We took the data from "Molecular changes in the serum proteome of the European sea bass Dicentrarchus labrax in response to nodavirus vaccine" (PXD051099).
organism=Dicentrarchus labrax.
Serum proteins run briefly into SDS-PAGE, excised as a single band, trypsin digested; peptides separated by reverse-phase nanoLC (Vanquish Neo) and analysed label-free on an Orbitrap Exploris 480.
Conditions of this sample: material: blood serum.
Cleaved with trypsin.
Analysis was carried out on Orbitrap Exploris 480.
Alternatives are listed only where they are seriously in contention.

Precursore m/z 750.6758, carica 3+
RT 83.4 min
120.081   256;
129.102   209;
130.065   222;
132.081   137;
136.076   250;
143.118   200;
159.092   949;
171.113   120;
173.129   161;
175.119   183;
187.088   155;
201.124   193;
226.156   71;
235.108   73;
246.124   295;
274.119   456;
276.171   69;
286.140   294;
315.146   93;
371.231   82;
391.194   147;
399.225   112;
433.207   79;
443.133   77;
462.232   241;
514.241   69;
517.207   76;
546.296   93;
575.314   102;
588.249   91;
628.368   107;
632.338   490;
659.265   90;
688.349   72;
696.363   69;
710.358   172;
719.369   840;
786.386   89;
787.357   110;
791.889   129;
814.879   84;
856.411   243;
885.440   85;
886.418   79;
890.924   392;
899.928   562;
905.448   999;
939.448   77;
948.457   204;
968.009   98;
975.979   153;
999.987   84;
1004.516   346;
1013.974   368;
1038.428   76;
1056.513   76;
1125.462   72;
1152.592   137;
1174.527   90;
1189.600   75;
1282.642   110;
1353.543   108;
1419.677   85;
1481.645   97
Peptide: SWWGAAQC[+57.0215]NGQVWSGLASER
Confidence: 0.99
Alternatives: -
PTMs: carbamidomethylation on C8; Molecular formula: C98H140N30O30S; Precursor mass error: -0.7 ppm; Explained intensity: 45%; Cleavages seen: 11 of 19; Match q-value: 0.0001; Observed mass: 2249.006 Da
Matched peaks:
m/z 143.118: int. GL-CO
m/z 159.092: Imm-W
m/z 171.113: int. GL
m/z 175.119: y1
m/z 246.124: a2
m/z 274.119: b2
m/z 315.146: int. WGA
m/z 391.194: y3
m/z 462.232: y4
m/z 575.314: y5
m/z 632.338: y6
m/z 719.369: y7
m/z 787.357: b7
m/z 905.448: y8
m/z 1004.516: y9
m/z 1189.600: y11